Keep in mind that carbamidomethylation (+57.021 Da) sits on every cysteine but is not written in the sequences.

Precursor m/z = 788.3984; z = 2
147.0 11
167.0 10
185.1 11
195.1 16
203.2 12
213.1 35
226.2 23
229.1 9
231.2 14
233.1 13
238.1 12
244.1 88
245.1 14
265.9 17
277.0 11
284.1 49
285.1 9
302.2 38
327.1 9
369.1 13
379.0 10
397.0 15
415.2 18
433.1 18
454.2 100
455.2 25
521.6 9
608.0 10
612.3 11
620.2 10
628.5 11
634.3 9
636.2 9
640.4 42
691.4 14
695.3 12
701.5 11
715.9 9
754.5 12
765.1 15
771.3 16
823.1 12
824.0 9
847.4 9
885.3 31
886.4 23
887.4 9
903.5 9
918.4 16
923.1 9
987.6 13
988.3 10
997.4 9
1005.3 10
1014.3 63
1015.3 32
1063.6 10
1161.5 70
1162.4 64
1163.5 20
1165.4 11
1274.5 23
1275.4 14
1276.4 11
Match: ETALFENMWPLPK
ID confidence: firm
Theoretical neutral mass: 1574.7803 Da | Matched intensity: 62% | Cleavages seen: 10 of 12 | From protein: Metallo-beta-lactamase domain protein (HMPREF0389_01405, D6GTG7) | Location: 21-33
Annotated peaks:
y(1)	147.0
y(2)	244.1
y(4)	454.2
y(5)	640.4
y(6)	771.3
y(7)	885.3
y(8)	1014.3
y(9)	1161.5
y(10)	1274.5
b(2)	231.2
b(3)	302.2
b(4)	415.2
b(6)	691.4
y(8)-NH3	997.4
b(2)-H2O	213.1
b(3)-H2O	284.1
b(4)-H2O	397.0
b(8)-H2O	918.4
a(2)	203.2
y(4) isotope	455.2
y(8) isotope	1015.3
y(9) isotope	1162.4
y(10) isotope	1275.4

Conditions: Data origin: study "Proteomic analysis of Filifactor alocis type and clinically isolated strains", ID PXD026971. Organism of origin: Filifactor alocis. The sample: material: cells; medium: fastidious anaerobe agar; time: 3 days; extract: tryptic digest (PreOmics iST). Enzymatic digestion was performed using trypsin. Instrument: Orbitrap Fusion; fragmentation: HCD. Fragment masses are of low resolution, good to about 0.5 m/z.